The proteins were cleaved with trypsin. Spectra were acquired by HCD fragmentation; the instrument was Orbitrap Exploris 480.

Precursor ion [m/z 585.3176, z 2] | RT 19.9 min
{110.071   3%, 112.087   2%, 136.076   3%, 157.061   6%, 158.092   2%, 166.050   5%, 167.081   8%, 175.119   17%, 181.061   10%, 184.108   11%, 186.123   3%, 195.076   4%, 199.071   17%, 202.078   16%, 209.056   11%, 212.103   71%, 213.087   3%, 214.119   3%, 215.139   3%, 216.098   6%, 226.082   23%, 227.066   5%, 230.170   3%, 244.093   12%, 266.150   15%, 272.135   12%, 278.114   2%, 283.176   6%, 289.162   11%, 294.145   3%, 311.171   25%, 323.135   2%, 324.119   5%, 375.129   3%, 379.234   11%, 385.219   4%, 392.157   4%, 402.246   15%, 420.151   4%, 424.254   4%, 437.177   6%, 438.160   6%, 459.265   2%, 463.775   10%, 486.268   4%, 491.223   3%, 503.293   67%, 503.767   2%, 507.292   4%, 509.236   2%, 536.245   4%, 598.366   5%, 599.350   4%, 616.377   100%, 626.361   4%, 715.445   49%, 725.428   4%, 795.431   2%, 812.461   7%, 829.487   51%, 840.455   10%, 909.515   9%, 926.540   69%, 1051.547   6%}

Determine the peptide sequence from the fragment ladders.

The precursor ion at m/z 585.3176 carries charge 2+, so its neutral mass is 1168.621 Da.

In the y series, reading runs from the C-terminus and begins at water plus a proton (19.018):
y1 175.119: +156.101 = R
y2 289.162: +114.043 = N
y3 402.246: +113.084 = L/I
y4 503.293: +101.047 = T
y5 616.377: +113.084 = L/I
y6 715.445: +99.068 = V
y7 829.487: +114.042 = N
y8 926.540: +97.053 = P
Final y -> MH+: 243.09 = a mass that would fit D + Q, or E + N, or G + W

So far the sequence reads (243.09 Da)PNVLTLNR, with masses in place of the unread parts. Leu and Ile weigh the same, so both are written L.

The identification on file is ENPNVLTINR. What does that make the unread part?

243.09 Da is EN, whose residues add up to 243.086.
Whole peptide: calculated 1168.620 Da, measured 1168.621.

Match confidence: very strong, 99%
Matched peaks:
175.119 y1
289.162 y2
402.246 y3
503.293 y4
616.377 y5
715.445 y6
829.487 y7
926.540 y8
463.775 y8^2
244.093 b2
158.092 y1-NH3
272.135 y2-NH3
385.219 y3-NH3
486.268 y4-NH3
598.366 y5-H2O
599.350 y5-NH3
812.461 y7-NH3
909.515 y8-NH3
226.082 b2-H2O
227.066 b2-NH3
323.135 b3-H2O
324.119 b3-NH3
437.177 b4-H2O
438.160 b4-NH3
536.245 b5-H2O
216.098 a2
184.108 internal NP-CO
186.123 internal NV-CO
212.103 internal NP
214.119 internal NV
215.139 internal LT
311.171 internal PNV
424.254 internal PNVL
112.087 Imm-R-NH3